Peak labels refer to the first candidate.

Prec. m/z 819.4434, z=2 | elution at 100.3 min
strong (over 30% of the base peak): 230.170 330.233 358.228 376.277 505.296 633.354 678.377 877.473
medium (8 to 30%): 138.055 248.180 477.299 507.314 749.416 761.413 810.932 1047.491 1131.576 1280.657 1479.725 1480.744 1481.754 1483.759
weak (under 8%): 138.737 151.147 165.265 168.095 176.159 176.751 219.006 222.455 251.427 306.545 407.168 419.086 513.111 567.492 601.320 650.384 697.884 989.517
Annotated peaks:
mz,ion
230.170,whole tag
358.228,b1
633.354,b3
376.277,y1
505.296,b2
330.233,a1
877.473,y7
678.377,y4
810.932,p-NH3^2
761.413,b4
749.416,y5
1280.657,y10
507.314,y2
477.299,a2
1131.576,b9
Proposed peptides:
1. (tmt)-QFQQGAAGNMK(tmt) (99%)
Calculated monoisotopic mass: 1636.8761 Da; Mass error: -2.4 ppm; Intensity explained: 74%; Bond coverage: 8 of 10; Taxon: Homo sapiens; Observed mass: 1636.872 Da; Order not fixed by the main ion series: G5-A6, G8-N9

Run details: The sample comes from Homo sapiens. Proteogenomic study of lung adenocarcinoma in never-smokers lacking EGFR and ALK alterations, integrating genome, transcriptome and TMT-based proteome and phosphoproteome of tumors and adjacent normal tissue. Tumors were classified into proliferation, immune, angiogenesis and metabolism subgroups with distinct outcomes. Each run is one high-pH fraction of a TMT 10-plex set mixing several patients' samples. Sample conditions: material: lung tissue; clinical group: never-smoker lung adenocarcinoma without EGFR or ALK alteration; extract: tryptic peptides, high-pH reversed-phase fraction, global proteome; fraction: 3. The peptides come from proteins digested with trypsin. The peptide ions were fragmented by HCD; the mass spectrometer was Q Exactive.